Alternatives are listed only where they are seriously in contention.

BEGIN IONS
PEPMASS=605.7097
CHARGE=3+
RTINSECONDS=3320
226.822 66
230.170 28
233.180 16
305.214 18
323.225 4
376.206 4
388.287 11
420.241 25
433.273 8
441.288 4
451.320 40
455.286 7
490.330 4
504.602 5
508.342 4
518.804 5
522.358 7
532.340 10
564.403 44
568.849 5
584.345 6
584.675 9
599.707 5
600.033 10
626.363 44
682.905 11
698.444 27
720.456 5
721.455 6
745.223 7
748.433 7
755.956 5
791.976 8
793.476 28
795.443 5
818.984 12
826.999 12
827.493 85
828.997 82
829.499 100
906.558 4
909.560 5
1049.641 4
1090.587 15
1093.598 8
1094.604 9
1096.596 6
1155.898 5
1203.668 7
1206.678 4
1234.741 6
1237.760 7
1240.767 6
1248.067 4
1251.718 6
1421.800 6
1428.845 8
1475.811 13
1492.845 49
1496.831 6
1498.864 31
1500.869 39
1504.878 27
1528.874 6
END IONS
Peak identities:
- 305.214: intact tag
- 420.241: b1
- 451.320: y1
- 455.286: b3(2+)
- 564.403: y2
- 568.849: b5(2+)
- 599.707: precursor-H2O(3+)
- 600.033: precursor-NH3(3+)
- 626.363: b6(2+)
- 682.905: b7(2+)
- 698.444: y7(2+)
- 793.476: y4
- 906.558: y5
- 909.560: b3
- 1251.718: b6
Candidate: [TMTpro]-DGK[TMTpro]LNDLK[TMTpro] (0.99)
Modified residues: a TMTpro tag on the N-terminus, a TMTpro tag on K3 and a TMTpro tag on K8; Elemental formula: C62[13C]21H142N14[15N]6O23; Monoisotopic mass: 1814.1083 Da; Precursor error: -0.6 ppm; Explained intensity: 26%; Observed mass: 1814.107 Da; Stretches of unproven order: G2-K3

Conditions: Proteins were cut into peptides with trypsin. These spectra were measured on Orbitrap Fusion Lumos.